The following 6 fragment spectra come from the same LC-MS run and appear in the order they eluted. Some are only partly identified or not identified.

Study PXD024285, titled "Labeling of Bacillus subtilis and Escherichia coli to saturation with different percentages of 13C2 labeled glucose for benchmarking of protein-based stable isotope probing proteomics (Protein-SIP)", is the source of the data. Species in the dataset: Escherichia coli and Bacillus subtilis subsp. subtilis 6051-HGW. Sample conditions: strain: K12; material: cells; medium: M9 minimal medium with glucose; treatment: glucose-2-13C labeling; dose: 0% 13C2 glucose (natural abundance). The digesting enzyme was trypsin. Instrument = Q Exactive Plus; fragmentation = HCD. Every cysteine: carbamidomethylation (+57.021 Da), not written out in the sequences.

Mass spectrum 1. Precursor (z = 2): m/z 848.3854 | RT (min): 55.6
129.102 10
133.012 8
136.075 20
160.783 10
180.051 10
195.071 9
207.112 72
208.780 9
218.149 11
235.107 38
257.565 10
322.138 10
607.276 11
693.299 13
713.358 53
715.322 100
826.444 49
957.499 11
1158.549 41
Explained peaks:
218.149,y2+
713.358,y7+
826.444,y8+
957.499,y9+
1158.549,y11+
235.107,b2+
322.138,b3+
129.102,y1-H2O+
207.112,a2+
136.075,immonium Y
ID: AYSTDSNMLGATHEAK
Probability: 90%

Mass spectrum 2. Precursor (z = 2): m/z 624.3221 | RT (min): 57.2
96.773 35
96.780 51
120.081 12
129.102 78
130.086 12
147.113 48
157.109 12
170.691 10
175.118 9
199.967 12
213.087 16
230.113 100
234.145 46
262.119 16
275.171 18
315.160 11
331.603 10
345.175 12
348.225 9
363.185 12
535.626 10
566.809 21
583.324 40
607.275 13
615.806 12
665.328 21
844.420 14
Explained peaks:
147.113,y1+
275.171,y3+
665.328,y6+
583.324,b5+
844.420,b7+
129.102,y1-H2O+
130.086,y1-NH3+
615.806,precursor-NH3++
120.081,immonium F
ID: RLPTDFNEGAK
Probability: 90%

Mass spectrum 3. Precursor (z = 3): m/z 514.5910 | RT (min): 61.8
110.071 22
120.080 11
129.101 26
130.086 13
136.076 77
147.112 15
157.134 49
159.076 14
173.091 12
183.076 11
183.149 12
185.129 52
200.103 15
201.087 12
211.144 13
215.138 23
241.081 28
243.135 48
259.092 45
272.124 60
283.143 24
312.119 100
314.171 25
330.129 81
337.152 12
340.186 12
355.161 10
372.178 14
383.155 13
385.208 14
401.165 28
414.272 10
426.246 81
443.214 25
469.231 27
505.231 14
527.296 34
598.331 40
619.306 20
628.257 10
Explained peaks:
426.246,y4+
527.296,y5+
598.331,y6+
628.257,b6-H2O+
ID: SDNDTIVAQATPPGR
Probability: 60%

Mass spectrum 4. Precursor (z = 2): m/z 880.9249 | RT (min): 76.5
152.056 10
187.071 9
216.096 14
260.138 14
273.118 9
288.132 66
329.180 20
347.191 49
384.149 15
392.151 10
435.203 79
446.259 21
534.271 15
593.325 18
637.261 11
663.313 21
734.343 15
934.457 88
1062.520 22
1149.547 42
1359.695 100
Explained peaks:
934.457,y8+
1062.520,y10+
1149.547,y11+
1359.695,y13+
187.071,b2+
384.149,b4-H2O+
216.096,internal-SQ
329.180,internal-LSGA
ID: ADSQPLSGAPEGAEYLR
Probability: 90%

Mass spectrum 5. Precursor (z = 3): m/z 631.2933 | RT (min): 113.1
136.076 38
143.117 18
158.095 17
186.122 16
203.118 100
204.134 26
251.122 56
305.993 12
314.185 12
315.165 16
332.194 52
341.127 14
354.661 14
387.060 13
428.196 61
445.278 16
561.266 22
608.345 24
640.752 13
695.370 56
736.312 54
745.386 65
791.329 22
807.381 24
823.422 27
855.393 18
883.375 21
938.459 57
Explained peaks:
204.134,y2+
332.194,y3+
445.278,y4+
608.345,y5+
695.370,y6+
823.422,y8+
938.459,y9+
807.381,y15++
736.312,b6+
883.375,b7+
186.122,y2-H2O+
315.165,y3-NH3+
251.122,a2+
136.076,immonium Y
ID: FMGRDEFADGASYLQGK
Probability: 99%

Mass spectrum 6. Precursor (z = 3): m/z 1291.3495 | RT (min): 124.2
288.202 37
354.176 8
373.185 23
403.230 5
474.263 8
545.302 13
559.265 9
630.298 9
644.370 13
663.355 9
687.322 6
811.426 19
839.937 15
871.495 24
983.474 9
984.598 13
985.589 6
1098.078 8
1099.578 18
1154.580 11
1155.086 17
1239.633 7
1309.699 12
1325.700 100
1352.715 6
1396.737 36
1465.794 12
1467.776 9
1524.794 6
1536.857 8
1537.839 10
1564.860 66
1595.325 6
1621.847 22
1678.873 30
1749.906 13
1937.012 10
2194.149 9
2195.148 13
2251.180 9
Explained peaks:
288.202,y2+
403.230,y3+
474.263,y4+
545.302,y5+
644.370,y6+
871.495,y9+
1325.700,y13+
663.355,y13++
1396.737,y14+
1467.776,y15+
1524.794,y16+
1621.847,y17+
811.426,y17++
1678.873,y18+
839.937,y18++
1749.906,y19+
1154.580,y23++
1099.578,b11+
1309.699,b13+
1465.794,b15+
1564.860,b16+
2194.149,b21+
2251.180,b22+
373.185,internal-PFQ
559.265,internal-PFQW
630.298,internal-PFQWA
687.322,internal-PFQWAG
1155.086,y23++ iso1
2195.148,b21+ iso1
ID: IVIDSGVDSGRPIGVVPFQWAGPGAAPEDIGGIVAADLR
Probability: 99%